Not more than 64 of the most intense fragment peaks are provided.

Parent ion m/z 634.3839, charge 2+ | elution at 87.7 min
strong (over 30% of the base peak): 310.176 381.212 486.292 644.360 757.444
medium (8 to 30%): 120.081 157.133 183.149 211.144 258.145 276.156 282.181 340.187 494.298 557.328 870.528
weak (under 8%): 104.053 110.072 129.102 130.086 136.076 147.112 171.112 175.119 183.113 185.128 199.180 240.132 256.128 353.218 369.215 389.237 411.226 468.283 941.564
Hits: {"QVVALLSAPLEK": "confident, 99%"}
Mods: none
Molecular formula: C58H102N14O17
Calculated monoisotopic mass: 1266.7547 Da
Precursor mass error: -1.2 ppm
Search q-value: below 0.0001
Measured neutral mass: 1266.753 Da
Matched peaks:
- 129.102: y_1-H2O
- 130.086: y_1-NH3
- 147.112: y_1
- 157.133: internal-AL-CO
- 171.112: internal-VA
- 183.149: internal-PL-CO
- 185.128: internal-AL
- 211.144: internal-PL
- 256.128: internal-SAP
- 258.145: y_2-H2O
- 276.156: y_2
- 282.181: internal-APL
- 310.176: b_3-NH3
- 340.187: internal-PLE
- 369.215: internal-LSAP
- 381.212: b_4-NH3
- 389.237: y_3
- 411.226: internal-APLE
- 468.283: y_4-H2O
- 486.292: y_4
- 494.298: b_5-NH3
- 557.328: y_5
- 644.360: y_6
- 757.444: y_7
- 870.528: y_8
- 941.564: y_9

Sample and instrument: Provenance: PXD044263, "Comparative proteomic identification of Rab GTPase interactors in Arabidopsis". Sample origin: Arabidopsis thaliana. The protease used was trypsin. Measurements were performed with Q Exactive as the instrument.